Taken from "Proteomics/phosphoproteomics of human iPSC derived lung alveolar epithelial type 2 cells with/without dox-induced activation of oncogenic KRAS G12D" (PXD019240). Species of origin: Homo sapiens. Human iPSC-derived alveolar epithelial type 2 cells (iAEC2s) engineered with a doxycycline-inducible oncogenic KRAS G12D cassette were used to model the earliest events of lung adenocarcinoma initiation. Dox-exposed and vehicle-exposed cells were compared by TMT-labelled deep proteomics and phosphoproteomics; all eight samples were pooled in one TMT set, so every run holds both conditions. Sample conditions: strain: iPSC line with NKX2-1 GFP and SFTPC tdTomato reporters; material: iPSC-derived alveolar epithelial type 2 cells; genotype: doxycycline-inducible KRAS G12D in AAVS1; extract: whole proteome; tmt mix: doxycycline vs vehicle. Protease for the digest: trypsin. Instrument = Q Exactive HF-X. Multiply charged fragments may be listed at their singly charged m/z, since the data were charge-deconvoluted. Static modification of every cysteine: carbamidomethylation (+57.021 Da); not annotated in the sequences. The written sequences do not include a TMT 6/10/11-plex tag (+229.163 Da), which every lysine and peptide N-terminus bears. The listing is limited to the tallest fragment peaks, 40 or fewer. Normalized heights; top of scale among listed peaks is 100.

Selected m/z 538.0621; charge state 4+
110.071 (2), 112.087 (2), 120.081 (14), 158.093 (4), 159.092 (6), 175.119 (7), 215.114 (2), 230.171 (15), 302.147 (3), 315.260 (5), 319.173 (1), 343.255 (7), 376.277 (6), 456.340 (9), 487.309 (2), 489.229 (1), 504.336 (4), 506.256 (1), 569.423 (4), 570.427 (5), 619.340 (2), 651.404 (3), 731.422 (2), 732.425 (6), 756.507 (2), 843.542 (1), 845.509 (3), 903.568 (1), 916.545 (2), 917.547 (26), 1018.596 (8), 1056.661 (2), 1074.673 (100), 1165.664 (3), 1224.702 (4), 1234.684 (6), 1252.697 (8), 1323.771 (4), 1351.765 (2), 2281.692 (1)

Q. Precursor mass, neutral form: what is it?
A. 2148.219 Da, obtained as 4 × (m/z − 1.00728).

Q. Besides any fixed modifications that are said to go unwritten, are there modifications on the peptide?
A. The answer is no.

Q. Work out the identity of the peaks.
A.
376.28	y(1)
504.34	y(2)
651.40	y(3)
903.57	b(5)
1018.60	b(6)
1165.66	b(7)
1252.70	b(8)
1351.77	b(9)
487.31	y(2)-NH3
1234.68	b(8)-H2O
1224.70	a(8)
1323.77	a(9)
120.08	Imm-F
230.17	intact tag

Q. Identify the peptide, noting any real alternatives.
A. GSATKDFSVFFQK
Confidence in the match: 99%

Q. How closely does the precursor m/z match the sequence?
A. Expected m/z 538.0620; deviation +0.2 ppm.